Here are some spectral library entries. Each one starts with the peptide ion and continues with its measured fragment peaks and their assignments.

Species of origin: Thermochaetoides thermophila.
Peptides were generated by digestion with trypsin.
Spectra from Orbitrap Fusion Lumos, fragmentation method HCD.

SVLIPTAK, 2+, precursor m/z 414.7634
- [181.0972]=1048 <internal-PT-H2O>
- [183.1492]=382 <internal-IP-CO>
- [185.0923]=203
- [185.1287]=216
- [185.1649]=607 <internal-VL-CO>
- [187.1077]=9435 <b2>
- [187.1439]=276
- [191.1180]=963
- [197.1286]=421
- [199.1078]=1596 <internal-PT>
- [199.1806]=3358 <internal-LI-CO>
- [200.1394]=1042 <y2-H2O>
- [201.1234]=412 <y2-NH3>
- [208.6288]=494 <y4^2>
- [211.1442]=457 <internal-IP>
- [212.1030]=353
- [213.1596]=562 <internal-VL>
- [215.1393]=292
- [218.1500]=4889 <y2>
- [219.1129]=675
- [226.1187]=404
- [227.1754]=1409 <internal-LI>
- [229.1297]=335
- [240.1348]=225
- [249.6373]=676
- [252.1344]=3123 <internal-PTA-H2O>
- [255.1456]=277
- [255.1700]=515
- [270.1450]=2173 <internal-PTA>
- [272.1721]=214
- [286.1514]=367
- [288.1557]=1256
- [300.1920]=2326 <b3>
- [301.1875]=882 <y3-H2O>
- [311.1719]=500
- [312.1917]=443 <internal-IPT>
- [319.1979]=2688 <y3>
- [326.9664]=403
- [329.1820]=2367
- [335.2300]=454
- [344.9763]=5228
- [357.2128]=361
- [357.7151]=1304
- [365.2182]=593
- [372.2244]=546
- [380.2296]=431
- [383.2290]=960 <internal-IPTA>
- [396.1982]=233
- [397.1832]=575
- [398.2400]=5000 <y4-H2O>
- [401.2149]=484
- [401.2404]=207
- [457.2647]=260
- [496.3115]=379
- [498.2669]=1699
- [511.3237]=744 <y5-H2O>
- [529.3345]=4533 <y5>
- [611.3511]=403
- [624.4074]=205 <y6-H2O>
- [642.4183]=9999 <y6>
- [644.3716]=536
- [713.4180]=357
- [714.4213]=634
- [731.4036]=720
Probability: 95%

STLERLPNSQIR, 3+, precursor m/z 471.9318
- [186.0871]=466
- [187.1439]=852
- [189.0866]=1036 <b2>
- [197.1278]=851
- [201.1235]=756
- [207.1127]=910
- [210.8567]=454
- [234.1444]=586
- [235.1077]=569
- [240.1340]=570
- [244.1653]=825
- [246.1811]=484
- [268.1288]=674
- [325.1872]=496 <internal-LPN>
- [365.2195]=602
- [375.1821]=547
- [384.1882]=1864
- [393.1943]=1426
- [396.6684]=745
- [399.2355]=524 <internal-LER>
- [405.6730]=1584
- [415.2067]=1130
- [422.5569]=454
- [423.1322]=505
- [425.8745]=645
- [427.6867]=596
- [444.2181]=865
- [449.8878]=1220
- [450.2217]=1904
- [452.2270]=526
- [454.2295]=1064
- [466.2630]=707
- [492.2908]=1333 <y8^2>
- [503.2944]=606 <y4>
- [519.7609]=769
- [520.2641]=920
- [548.2986]=625 <y9-NH3^2>
- [556.8116]=4606 <y9^2>
- [567.3148]=1247
- [569.2675]=734
- [587.3187]=505 <b5>
- [590.2916]=599
- [598.1859]=498
- [605.3395]=1153
- [613.3542]=9999 <y10^2>
- [617.3401]=665 <y5>
- [633.3174]=504
- [638.3474]=861
- [640.3102]=602
- [663.8777]=1357 <y11^2>
- [669.3732]=546
- [700.4012]=480 <b6>
- [714.3882]=1535 <y6>
- [724.3412]=756
- [768.5029]=586
- [784.6513]=513
- [795.3741]=586
- [796.3793]=816
- [796.5042]=669
- [800.3917]=601
- [801.4096]=1499
- [871.4404]=790
- [919.4714]=608
- [1027.0631]=491
Probability: 99%

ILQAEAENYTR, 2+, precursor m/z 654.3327
- [182.0926]=304
- [183.0762]=485 <internal-AE-H2O>
- [193.0974]=200
- [199.1802]=4082 <a2>
- [200.1031]=732 <internal-QA>
- [201.0864]=648 <internal-AE>
- [221.1282]=549
- [223.7263]=233
- [225.0981]=279
- [225.1231]=285
- [227.1751]=2157 <b2>
- [242.1492]=1118 <internal-LQ>
- [249.1228]=400
- [259.1402]=339 <y2-NH3>
- [276.1666]=594 <y2>
- [290.6525]=248
- [312.1183]=858
- [329.1441]=286 <internal-QAE>
- [341.1802]=341
- [355.2335]=1351 <b3>
- [383.1557]=350
- [415.6655]=280
- [419.2031]=414
- [439.2292]=636 <y3>
- [481.2631]=454
- [500.1804]=446
- [502.4043]=275
- [513.8809]=304
- [529.7899]=2055
- [530.2914]=9999
- [532.2433]=3288 <y9-H2O^2>
- [541.2488]=412 <y9^2>
- [553.2729]=1535 <y4>
- [580.7709]=316
- [580.8156]=270
- [585.8088]=330
- [640.3775]=1236
- [645.3436]=919
- [682.3148]=1725 <y5>
- [753.3511]=3545 <y6>
- [777.4330]=331
- [783.1334]=283
- [864.3797]=333 <y7-H2O>
- [865.3812]=342 <y7-H2O+i>
- [865.4700]=743
- [882.3930]=4394 <y7>
- [953.4305]=7724 <y8>
- [961.5173]=516
- [962.5229]=1612
- [1058.5735]=438
- [1059.5739]=1279
- [1063.4796]=679 <y9-H2O>
- [1064.4655]=1915 <y9-NH3>
- [1081.4883]=5331 <y9>
- [1195.5709]=605
- [1252.4927]=279
Probability: 99%